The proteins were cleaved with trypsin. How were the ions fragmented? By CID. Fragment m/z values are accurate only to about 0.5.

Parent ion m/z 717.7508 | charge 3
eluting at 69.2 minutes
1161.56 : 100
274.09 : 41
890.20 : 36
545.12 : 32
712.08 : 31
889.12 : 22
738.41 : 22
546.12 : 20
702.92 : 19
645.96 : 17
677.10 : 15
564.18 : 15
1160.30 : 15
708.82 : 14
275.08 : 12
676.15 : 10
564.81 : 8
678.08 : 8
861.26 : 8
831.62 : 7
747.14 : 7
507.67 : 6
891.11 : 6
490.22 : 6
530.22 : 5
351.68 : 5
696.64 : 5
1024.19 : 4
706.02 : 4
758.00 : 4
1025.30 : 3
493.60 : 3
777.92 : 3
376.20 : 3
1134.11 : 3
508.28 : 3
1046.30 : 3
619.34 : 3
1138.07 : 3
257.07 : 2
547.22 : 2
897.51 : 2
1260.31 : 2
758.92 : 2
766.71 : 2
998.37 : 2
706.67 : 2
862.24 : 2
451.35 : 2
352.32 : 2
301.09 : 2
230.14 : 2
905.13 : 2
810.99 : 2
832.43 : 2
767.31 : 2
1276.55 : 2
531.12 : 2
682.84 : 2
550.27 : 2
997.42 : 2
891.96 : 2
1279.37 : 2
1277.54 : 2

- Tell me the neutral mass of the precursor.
  With 1.00728 as the proton mass, (m/z − 1.00728) × 3 = 2150.231 Da.

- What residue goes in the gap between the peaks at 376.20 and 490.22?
  The two peaks differ by 114.02; this matches asparagine (N), residue mass 114.04.

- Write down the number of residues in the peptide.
  It contains 13 residues.

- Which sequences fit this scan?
  1. [TMT6plex]-K[TMT6plex]DAQILYNAGENK[TMT6plex] 99%

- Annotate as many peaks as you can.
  {"b2++": 351.68, "y1": 376.20, "b4++": 451.35, "y2": 490.22, "b5++": 507.67, "b6++": 564.18, "y3": 619.34, "b7++": 645.96, "y4": 676.15, "b8++": 702.92, "b9++": 738.41, "y5": 747.14, "b10++": 766.71, "b11++": 831.62, "y6": 861.26, "y6 M+1": 862.24, "y7": 1024.19}

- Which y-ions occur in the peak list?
  y1, y2, y3, y4, y5, y6 and y7.

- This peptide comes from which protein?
  Annexin A3 (Anxa3, O35639), residues 177 to 189.

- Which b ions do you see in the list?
  b2, b4, b5, b6, b7, b8, b9, b10 and b11.

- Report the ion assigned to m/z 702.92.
  The ion b8++ accounts for m/z 702.92: the first 8 residues (KDAQILYN), charge 2+.